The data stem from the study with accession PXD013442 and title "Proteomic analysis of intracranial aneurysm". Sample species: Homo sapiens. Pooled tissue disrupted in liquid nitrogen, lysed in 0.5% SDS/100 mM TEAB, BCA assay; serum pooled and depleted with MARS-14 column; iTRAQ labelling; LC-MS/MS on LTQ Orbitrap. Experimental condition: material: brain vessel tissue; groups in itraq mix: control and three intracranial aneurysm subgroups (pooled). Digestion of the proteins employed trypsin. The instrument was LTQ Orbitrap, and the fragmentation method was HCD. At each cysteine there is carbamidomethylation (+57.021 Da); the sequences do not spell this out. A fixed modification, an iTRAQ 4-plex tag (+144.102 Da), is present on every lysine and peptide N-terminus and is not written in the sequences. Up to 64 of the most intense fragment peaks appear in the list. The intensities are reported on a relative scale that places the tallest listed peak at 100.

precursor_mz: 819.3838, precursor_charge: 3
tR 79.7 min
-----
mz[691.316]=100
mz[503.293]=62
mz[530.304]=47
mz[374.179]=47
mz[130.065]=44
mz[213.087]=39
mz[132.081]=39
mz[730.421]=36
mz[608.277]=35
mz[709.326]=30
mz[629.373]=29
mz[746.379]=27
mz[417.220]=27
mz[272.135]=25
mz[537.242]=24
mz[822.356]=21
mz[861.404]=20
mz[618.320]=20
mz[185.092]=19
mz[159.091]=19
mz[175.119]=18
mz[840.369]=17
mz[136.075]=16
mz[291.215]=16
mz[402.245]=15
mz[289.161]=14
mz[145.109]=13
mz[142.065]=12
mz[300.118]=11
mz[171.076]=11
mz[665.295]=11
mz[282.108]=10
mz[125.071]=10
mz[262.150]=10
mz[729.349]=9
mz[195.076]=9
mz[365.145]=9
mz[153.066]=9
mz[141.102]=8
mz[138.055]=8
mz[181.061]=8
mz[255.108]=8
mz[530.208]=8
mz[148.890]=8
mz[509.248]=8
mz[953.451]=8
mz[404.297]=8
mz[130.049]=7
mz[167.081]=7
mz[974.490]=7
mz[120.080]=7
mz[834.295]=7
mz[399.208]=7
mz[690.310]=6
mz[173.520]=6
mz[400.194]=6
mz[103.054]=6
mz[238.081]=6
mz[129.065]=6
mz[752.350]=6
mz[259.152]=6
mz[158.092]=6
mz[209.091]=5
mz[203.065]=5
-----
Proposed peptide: NDYATMLPDSTEIDQDTINR
Estimated confidence: confident, 99%
Monoisotopic mass: 2455.1295 Da
Precursor mass error: +0.0 ppm
Matched intensity: 58%
Backbone bonds with an ion: 15 of 19
Protein's organism: Homo sapiens
Neutral mass: 2455.130 Da
Residues whose order the peaks leave open: P8-E12
Labelled peaks: Imm-Y 136.075; tag ion 145.109; y1-NH3 158.092; y1 175.119; PD-CO internal 185.092; DS internal 203.065; PD internal 213.087; b1 259.152; y2-NH3 272.135; PDS-H2O internal 282.108; y2 289.161; PDS internal 300.118; b2 374.179; y3 402.245; y4 503.293; a3 509.248; PDSTE internal 530.208; b3 537.242; b4 608.277; y5 618.320; b5-H2O 691.316; b5 709.326; y6-NH3 729.349; y6 746.379; y13++ 752.350; b6-H2O 822.356; b6 840.369; y7 861.404; b7 953.451; y8 974.490